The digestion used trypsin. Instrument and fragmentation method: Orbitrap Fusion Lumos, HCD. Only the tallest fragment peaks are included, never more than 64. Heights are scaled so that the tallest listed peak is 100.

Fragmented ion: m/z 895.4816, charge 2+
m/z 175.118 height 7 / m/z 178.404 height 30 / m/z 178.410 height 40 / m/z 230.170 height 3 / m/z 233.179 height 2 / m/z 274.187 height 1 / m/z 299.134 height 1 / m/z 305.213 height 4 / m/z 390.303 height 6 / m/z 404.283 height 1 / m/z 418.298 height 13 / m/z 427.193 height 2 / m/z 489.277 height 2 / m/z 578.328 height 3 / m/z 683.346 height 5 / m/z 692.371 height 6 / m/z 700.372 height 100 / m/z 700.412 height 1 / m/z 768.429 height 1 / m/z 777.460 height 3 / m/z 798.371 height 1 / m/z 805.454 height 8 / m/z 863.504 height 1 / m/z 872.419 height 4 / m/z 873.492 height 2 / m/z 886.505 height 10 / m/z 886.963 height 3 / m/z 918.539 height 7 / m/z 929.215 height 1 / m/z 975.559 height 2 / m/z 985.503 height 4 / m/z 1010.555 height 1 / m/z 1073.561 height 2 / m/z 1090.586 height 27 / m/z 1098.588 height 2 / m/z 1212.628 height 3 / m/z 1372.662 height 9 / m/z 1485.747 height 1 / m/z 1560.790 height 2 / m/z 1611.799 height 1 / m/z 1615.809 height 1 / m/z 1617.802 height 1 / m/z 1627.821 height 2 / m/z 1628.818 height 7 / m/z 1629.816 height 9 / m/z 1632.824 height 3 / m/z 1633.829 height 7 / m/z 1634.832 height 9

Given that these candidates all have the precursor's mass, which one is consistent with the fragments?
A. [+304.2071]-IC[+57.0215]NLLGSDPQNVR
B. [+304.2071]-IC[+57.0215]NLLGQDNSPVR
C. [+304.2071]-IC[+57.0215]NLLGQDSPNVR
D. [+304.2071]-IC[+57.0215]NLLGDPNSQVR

D, i.e. [+304.2071]-IC[+57.0215]NLLGDPNSQVR.

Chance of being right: 0.99
Labelled peaks:
175.118 y1
274.187 y2
299.134 internal PNS
305.213 intact tag
390.303 a1
418.298 b1
427.193 internal PNSQ
489.277 y4
578.328 b2
683.346 y6-NH3
692.371 b3
700.372 y6
777.460 a4
798.371 y7-NH3
805.454 b4
872.419 y8
886.963 precursor-NH3²⁺
918.539 b5
975.559 b6
985.503 y9
1073.561 b7-NH3
1090.586 b7
1098.588 y10
1212.628 y11
1372.662 y12